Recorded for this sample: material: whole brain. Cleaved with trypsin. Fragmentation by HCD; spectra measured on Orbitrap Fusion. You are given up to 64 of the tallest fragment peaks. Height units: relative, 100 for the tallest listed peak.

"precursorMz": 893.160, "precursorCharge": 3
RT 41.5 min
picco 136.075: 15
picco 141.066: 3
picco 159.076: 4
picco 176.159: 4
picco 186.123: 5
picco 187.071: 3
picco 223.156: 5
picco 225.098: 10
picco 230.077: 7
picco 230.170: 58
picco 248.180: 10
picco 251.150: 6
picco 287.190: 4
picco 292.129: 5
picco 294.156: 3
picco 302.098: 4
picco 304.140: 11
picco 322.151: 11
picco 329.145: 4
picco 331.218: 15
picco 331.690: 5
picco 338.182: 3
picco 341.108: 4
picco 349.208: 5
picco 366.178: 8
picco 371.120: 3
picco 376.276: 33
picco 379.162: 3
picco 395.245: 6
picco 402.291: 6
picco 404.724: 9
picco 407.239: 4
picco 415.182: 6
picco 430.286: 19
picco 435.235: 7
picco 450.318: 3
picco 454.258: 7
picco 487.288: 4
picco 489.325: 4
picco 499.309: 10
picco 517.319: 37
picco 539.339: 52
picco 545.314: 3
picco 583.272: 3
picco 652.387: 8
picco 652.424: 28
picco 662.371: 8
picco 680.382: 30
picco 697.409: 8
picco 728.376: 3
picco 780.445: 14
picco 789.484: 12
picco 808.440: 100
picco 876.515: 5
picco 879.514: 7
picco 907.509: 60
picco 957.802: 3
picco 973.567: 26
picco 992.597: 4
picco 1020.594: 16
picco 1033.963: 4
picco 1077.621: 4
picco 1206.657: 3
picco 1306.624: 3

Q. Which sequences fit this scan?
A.
1) [+229.1629]-TVSYQVIGEDNVAVPSHLYK[+229.1629] [99%]

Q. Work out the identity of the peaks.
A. imm(Y) at 136.08, internal GE-CO at 159.08, internal GE at 187.07, internal HL-CO at 223.16, internal SH at 225.10, internal DN at 230.08, intact tag at 230.17, internal HL at 251.15, internal YQ at 292.13, internal GED at 302.10, internal PSH-H2O at 304.14, internal PSH at 322.15, internal DNV at 329.15, b1 at 331.22, internal SHL at 338.18, y1 at 376.28, internal SYQ at 379.16, y4 2+ at 395.25, a2 at 402.29, internal IGED at 415.18, b2 at 430.29, internal PSHL at 435.24, y6 2+ at 487.29, a3 at 489.33, b3-H2O at 499.31, b3 at 517.32, y2 at 539.34, a4 at 652.39, y3 at 652.42, b4-H2O at 662.37, b4 at 680.38, a5 at 780.45, y4 at 789.48, b5 at 808.44, y5 at 876.52, a6 at 879.51, b6 at 907.51, y6 at 973.57, a7 at 992.60, b7 at 1020.59, b8 at 1077.62, b9 at 1206.66

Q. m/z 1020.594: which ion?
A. Peak at m/z 1020.594, assigned b7: the first 7 residues (TVSYQVI), charge 1+.

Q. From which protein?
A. Exo/endonuclease G (Exog, A0ABK0LY75), residues 286 to 305 (not unique: other genes encoding it, 1).

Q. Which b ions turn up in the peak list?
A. b1, b2, b3, b4, b5, b6, b7, b8 and b9.